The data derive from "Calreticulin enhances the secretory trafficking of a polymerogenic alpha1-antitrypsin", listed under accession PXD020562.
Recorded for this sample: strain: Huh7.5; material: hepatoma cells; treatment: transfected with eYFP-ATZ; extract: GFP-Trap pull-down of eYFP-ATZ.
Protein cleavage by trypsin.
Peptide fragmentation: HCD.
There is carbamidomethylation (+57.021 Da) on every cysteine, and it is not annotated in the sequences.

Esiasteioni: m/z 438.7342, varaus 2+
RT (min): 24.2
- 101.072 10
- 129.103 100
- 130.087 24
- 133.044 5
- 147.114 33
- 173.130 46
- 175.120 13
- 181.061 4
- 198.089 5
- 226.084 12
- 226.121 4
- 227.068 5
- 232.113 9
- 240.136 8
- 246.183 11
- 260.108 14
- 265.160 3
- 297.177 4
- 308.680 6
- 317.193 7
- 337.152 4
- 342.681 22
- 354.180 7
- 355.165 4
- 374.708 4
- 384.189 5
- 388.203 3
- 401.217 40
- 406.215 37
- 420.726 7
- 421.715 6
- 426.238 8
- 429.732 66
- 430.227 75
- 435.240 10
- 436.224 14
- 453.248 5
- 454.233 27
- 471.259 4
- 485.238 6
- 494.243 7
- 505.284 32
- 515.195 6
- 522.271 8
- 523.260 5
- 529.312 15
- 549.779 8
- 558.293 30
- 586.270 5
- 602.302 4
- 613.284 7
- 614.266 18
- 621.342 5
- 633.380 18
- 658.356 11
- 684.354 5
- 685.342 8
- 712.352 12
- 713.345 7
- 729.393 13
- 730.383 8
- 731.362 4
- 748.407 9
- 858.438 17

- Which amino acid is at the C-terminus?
  K = lysine.

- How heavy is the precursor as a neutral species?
  Mass (neutral) 875.454 Da, computed as (m/z − 1.00728) × 2.

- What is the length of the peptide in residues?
  7 residues in total.

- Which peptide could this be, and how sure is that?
  QDKVCVK - confident

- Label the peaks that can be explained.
  y1+	147.114
y2+	246.183
y3+	406.215
y4+	505.284
y5+	633.380
y5++	317.193
y6+	748.407
y6++	374.708
b4+	471.259
y1-H2O+	129.103
y1-NH3+	130.087
y3-H2O+	388.203
y5-NH3++	308.680
b2-H2O+	226.084
b2-NH3+	227.068
b3-H2O+	354.180
b3-NH3+	355.165
b4-H2O+	453.248
b4-NH3+	454.233
b5-H2O+	613.284
b5-NH3+	614.266
b6-H2O+	712.352
a1+	101.072
parent-H2O++	429.732
parent-NH3++	430.227
internal VC-CO	232.113
internal VC	260.108
Imm-C(cam)	133.044

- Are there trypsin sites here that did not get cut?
  The chain stayed uncut after K3, which makes 1.

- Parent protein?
  Unconventional myosin-Ib (MYO1B, O43795), residues 1103 to 1109.